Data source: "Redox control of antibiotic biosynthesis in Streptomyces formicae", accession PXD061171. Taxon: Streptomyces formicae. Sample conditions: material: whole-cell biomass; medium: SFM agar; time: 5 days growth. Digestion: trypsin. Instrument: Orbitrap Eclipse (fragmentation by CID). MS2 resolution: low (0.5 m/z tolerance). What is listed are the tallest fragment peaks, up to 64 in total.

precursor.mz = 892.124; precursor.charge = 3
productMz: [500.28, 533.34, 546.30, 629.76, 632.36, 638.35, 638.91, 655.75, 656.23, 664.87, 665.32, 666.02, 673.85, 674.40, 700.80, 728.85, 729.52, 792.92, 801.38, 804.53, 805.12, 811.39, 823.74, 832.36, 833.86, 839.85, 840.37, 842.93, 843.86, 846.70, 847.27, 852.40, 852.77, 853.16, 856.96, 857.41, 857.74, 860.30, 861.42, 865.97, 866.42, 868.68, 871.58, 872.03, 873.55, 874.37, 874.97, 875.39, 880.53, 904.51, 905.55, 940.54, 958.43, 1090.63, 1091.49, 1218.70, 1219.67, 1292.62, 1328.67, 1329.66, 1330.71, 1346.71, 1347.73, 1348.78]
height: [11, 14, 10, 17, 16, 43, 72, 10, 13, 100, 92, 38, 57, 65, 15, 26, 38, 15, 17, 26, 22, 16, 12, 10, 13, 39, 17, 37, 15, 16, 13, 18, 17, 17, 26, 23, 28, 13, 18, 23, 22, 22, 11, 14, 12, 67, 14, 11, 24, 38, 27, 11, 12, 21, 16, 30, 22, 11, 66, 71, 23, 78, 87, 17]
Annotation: 811.39: y_5, 1328.67: y_9, 664.87: y_9++, 700.80: y_10++, 728.85: y_11++, 792.92: y_12++, 632.36: b_3, 904.51: b_6, 1090.63: b_7, 1218.70: b_8, 638.35: b_9++, 1346.71: b_10, 673.85: b_10++, 868.68: b_13++, 905.55: b_6 iso1, 1091.49: b_7 iso1, 1219.67: b_8 iso1
Ranking:
- (tmtpro)-VLDSGQWQGAPYEQDK(tmtpro)GST - probable
Mods: a TMTpro tag on the N-terminus and a TMTpro tag on K16; Monoisotopic mass: 2673.3532 Da; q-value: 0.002; From protein: Lipoprotein (KY5_0159c, A0A291Q0Z9); Protein positions: 484-502; Organism: Streptomyces formicae; Observed mass: 2673.350 Da; Cleavage: one end was not made by the enzyme; Residues whose order the peaks leave open: V1-D3, S4-Q6, P11-E13, D15-T19